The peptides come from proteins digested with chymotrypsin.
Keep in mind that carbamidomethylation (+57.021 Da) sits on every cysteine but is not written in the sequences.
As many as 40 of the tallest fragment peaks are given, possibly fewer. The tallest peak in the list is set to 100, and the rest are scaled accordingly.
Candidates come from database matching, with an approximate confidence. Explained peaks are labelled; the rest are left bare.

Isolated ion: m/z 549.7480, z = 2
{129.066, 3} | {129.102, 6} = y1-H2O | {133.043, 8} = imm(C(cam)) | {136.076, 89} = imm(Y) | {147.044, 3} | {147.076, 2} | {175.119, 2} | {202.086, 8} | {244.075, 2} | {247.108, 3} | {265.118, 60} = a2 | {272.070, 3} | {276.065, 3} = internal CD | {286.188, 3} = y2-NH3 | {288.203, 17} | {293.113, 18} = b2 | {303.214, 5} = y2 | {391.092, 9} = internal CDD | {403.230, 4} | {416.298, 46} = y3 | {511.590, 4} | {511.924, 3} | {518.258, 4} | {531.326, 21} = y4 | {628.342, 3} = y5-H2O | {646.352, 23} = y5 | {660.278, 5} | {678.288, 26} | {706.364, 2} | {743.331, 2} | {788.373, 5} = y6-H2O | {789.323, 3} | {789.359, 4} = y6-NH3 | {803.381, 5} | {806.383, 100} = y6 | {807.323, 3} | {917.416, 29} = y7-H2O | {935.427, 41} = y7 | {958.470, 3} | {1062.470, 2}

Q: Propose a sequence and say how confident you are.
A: YECDDLRK (very high)

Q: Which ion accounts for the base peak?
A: Identity of m/z 806.383: y6 - the last 6 residues (CDDLRK), charge 1+.

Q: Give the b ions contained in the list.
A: b2.

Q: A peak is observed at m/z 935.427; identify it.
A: What appears at m/z 935.427 is y7, namely the last 7 residues (ECDDLRK), charge 1+.

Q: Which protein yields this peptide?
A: Synaptonemal complex protein 4 (syp-4, Q9N5K3), residues 114 to 121.